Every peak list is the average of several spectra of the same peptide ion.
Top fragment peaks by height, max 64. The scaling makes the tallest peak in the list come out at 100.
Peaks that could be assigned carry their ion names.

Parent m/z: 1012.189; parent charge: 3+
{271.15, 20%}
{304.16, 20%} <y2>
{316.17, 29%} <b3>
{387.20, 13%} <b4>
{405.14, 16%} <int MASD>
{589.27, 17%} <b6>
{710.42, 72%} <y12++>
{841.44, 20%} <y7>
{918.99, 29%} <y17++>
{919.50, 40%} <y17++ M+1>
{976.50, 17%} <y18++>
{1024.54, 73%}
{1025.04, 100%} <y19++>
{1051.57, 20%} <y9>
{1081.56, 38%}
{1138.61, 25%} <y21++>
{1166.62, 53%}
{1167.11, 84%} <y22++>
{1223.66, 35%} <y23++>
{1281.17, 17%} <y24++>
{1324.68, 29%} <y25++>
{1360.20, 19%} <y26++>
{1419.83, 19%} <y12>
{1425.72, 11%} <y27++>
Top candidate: AIMASDLGLNPN(deam)SAGSDIRVPLPPLTEER 75%; else AIMASDLGLN(deam)PNSAGSDIRVPLPPLTEER 20%
Protein match: Ribosome-recycling factor (frr, P0A805) | Residues: 81-109

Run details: Species sampled: Escherichia coli. Note that fragmentation was by HCD.